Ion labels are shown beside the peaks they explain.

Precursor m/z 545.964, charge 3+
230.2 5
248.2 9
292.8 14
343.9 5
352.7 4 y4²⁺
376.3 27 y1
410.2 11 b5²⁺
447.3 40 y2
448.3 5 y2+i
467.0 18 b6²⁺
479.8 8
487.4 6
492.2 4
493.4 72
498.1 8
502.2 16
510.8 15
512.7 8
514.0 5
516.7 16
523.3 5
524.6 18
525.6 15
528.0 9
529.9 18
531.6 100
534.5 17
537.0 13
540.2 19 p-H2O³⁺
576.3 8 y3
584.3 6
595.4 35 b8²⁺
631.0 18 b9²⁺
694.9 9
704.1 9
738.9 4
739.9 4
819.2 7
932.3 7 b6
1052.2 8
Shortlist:
* [+229.1629]-M[+15.9949]ENQALQEAK[+229.1629] - near certain
Elemental formula: C63[13C]8H120N16[15N]2O23S
Calculated mass: 1634.8704 Da
Source protein: Brefeldin A-inhibited guanine nucleotide-exchange protein 1 (ARFGEF1, Q9Y6D6)
Order not shown by the fragments: M1-A5

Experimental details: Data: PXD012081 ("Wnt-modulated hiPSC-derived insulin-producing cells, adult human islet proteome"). Sample species: Homo sapiens. Sample details: run type: fraction series; material: hiPSC-derived pancreatic endocrine cells and adult pancreatic islets (mixed in TMT pool); extract: basic pH reversed-phase peptide fraction. Digestion of the proteins employed trypsin. Instrument: Orbitrap Fusion (fragmentation by CID). Fragment tolerance: 0.5 m/z.